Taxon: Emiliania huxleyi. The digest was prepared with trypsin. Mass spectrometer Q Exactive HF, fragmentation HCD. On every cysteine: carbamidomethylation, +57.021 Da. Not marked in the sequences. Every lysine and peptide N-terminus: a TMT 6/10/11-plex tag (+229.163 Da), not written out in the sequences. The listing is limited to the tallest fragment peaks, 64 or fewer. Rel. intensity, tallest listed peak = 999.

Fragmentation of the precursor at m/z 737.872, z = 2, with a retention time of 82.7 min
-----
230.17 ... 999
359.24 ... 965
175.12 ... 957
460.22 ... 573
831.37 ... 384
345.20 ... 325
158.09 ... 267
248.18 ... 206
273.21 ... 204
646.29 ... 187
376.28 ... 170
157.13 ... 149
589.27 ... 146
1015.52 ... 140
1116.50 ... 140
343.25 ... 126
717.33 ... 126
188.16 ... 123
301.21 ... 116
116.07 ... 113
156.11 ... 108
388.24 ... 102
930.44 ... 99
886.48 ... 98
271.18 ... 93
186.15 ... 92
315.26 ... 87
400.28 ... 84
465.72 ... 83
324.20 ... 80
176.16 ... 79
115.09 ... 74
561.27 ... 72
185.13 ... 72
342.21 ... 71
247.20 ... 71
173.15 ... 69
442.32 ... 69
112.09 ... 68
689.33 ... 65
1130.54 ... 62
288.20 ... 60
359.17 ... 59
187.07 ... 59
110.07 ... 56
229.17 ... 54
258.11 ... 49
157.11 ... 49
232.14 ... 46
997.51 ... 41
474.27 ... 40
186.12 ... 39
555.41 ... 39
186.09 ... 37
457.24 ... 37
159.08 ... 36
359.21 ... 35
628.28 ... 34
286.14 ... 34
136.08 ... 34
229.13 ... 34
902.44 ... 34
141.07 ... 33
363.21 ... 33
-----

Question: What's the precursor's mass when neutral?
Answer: It comes to 1473.729 Da, via (m/z − 1.00728) × 2.

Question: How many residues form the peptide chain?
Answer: 12 residues.

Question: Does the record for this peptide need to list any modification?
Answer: No, there is none to report.

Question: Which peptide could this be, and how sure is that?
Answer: DDEGANVADALR - confident

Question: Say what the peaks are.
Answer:
* 112.09 = imm. R-NH3
* 157.11 = y1-H2O
* 157.13 = internal AL-CO
* 158.09 = y1-NH3
* 159.08 = internal EG-CO
* 175.12 = y1
* 185.13 = internal AL
* 186.09 = internal AN
* 187.07 = internal EG
* 230.17 = tag ion
* 258.11 = internal EGA
* 271.18 = y2-NH3
* 286.14 = internal VAD
* 288.20 = y2
* 342.21 = y3-NH3
* 345.20 = b1
* 359.24 = y3
* 457.24 = y4-NH3
* 460.22 = b2
* 474.27 = y4
* 561.27 = a3
* 589.27 = b3
* 628.28 = b4-H2O
* 646.29 = b4
* 689.33 = a5
* 717.33 = b5
* 831.37 = b6
* 886.48 = y9
* 902.44 = a7
* 930.44 = b7
* 997.51 = y10-H2O
* 1015.52 = y10
* 1116.50 = b9
* 1130.54 = y11

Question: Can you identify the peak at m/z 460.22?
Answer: Peak m/z 460.22 -> b2: the first 2 residues (DD), charge 1+.

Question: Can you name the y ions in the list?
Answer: y1, y2, y3, y4, y9, y10 and y11.